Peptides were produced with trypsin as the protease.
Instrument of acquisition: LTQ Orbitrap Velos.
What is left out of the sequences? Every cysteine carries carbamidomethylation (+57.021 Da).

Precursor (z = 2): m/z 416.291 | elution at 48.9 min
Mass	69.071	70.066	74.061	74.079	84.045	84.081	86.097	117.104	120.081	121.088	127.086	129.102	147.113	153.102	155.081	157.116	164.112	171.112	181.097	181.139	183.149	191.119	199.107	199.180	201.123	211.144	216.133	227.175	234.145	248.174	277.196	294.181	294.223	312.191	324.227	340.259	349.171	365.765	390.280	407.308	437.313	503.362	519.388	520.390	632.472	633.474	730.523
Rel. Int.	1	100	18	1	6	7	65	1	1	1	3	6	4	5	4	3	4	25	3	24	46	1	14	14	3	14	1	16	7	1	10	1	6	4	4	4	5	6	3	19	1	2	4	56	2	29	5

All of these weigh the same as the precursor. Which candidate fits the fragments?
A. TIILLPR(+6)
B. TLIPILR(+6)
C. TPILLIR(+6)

TPILLIR(+6) (C). Series b and y, matched ions: 3 for A, 5 for B and 9 for C.

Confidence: very strong
Explained peaks: {"imm. P": 70.066, "a1": 74.061, "imm. L/I": 86.097, "y1-NH3": 164.112, "a2": 171.112, "b2-H2O": 181.097, "y1": 181.139, "internal PI-CO": 183.149, "b2": 199.107, "internal IL-CO": 199.180, "internal PI": 211.144, "internal IL": 227.175, "y2-NH3": 277.196, "b3-H2O": 294.181, "y2": 294.223, "b3": 312.191, "internal PIL": 324.227, "internal ILL": 340.259, "y6++": 365.765, "y3-NH3": 390.280, "y3": 407.308, "internal PILL": 437.313, "y4-NH3": 503.362, "y4": 520.390, "y5": 633.474, "y6": 730.523}